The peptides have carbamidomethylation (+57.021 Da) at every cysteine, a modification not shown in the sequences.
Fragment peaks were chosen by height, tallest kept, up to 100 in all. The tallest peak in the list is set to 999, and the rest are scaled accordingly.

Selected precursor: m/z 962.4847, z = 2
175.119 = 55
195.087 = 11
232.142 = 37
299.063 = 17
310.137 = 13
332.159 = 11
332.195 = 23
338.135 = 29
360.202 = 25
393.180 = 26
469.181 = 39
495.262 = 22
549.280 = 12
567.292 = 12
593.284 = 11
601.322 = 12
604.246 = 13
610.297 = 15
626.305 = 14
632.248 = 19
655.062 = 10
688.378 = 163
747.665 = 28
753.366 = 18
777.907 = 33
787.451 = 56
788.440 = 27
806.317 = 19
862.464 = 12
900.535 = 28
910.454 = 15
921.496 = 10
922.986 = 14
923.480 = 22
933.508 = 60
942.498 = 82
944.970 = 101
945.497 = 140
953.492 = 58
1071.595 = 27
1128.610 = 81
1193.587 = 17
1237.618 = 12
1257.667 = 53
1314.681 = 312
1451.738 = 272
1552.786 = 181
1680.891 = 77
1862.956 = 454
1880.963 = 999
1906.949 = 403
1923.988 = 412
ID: EAK[Carbamyl]THGEGGNLVGSALQGR - 45% or [Carbamyl]-EAKTHGEGGNLVGSALQGR - 45% or another sequence or form - 10%
Positional isomers that this scan does not fully resolve.
Protein match: Orotate phosphoribosyltransferase (pyrE, A0A4Q2E6J4)
Neutral mass: 1922.955 Da
Matched peaks, assuming the first: 175.119: y1, 232.142: y2, 360.202: y3, 688.378: y7, 787.451: y8, 900.535: y9, 1071.595: y11, 1128.610: y12, 1257.667: y13, 1314.681: y14, 1552.786: y16, 862.464: y17(2+), 610.297: b5, 593.284: b5-NH3, 953.492: p-H2O(2+), 1923.988: p

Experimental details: Taxonomy: Enterobacter cloacae. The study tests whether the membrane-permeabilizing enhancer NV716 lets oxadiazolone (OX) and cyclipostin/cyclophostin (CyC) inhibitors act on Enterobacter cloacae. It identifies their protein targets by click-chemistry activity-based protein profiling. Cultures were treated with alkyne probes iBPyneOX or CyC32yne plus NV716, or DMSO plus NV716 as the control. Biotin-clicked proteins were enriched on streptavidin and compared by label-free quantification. Sample details: strain: ATCC 23355; material: cell lysate; extract: streptavidin enrichment of click-labelled proteins. The peptides result from digestion with trypsin. Measured on Q Exactive Plus. The peak lists were processed by MaxQuant, which moves fragments of known charge to their 1+ m/z.